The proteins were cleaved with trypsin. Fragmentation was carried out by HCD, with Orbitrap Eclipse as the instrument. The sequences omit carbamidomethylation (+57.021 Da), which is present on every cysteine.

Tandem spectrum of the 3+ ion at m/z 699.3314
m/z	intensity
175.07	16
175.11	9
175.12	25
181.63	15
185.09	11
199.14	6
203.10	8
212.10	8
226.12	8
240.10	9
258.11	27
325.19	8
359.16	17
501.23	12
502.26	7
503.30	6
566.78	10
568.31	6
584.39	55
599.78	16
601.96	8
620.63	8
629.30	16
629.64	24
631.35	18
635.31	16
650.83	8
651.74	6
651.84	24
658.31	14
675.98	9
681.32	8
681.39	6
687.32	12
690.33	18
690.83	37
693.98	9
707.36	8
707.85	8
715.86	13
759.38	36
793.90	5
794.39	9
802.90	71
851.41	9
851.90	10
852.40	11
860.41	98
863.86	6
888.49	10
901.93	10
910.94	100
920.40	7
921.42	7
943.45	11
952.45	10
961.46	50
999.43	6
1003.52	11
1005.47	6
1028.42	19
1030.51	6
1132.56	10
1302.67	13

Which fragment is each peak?
y1	175.12
y4	503.30
y5	631.35
y7	888.49
y8	1003.52
y8(2+)	502.26
y9	1132.56
y9(2+)	566.78
y11	1302.67
y11(2+)	651.84
y12(2+)	715.86
y13(2+)	759.38
y14(2+)	802.90
y15(2+)	860.41
y16(2+)	910.94
y17(2+)	961.46
b2	175.07
y12-17(2+)	707.36
y14-18(2+)	793.90
y14-17(2+)	794.39
y15-18(2+)	851.41
y15-17(2+)	851.90
y16-18(2+)	901.93
y17-18(2+)	952.45
b3-18	258.11
b4-18	359.16
int. TT-28	175.11
int. TT-18	185.09
int. TT	203.10
int. DKEQ	501.23
y12-17(2+) iso1	707.85
y15-17(2+) iso1	852.40

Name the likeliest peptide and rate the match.
- SSTTDSSQGLEDKEQNLTR (0.99)

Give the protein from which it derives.
Zinc finger C3H1 domain-containing protein isoform X2 (Zfc3h1, A0A9J7F5V8), residues 348 to 366; the same sequence is also encoded elsewhere (other genes: 1).

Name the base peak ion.
m/z 910.94: y16(2+), the last 16 residues (TDSSQGLEDKEQNLTR), charge 2+.

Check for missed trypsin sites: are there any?
The missed-cleavage count is 1, with no cut after K13.

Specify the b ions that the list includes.
b2.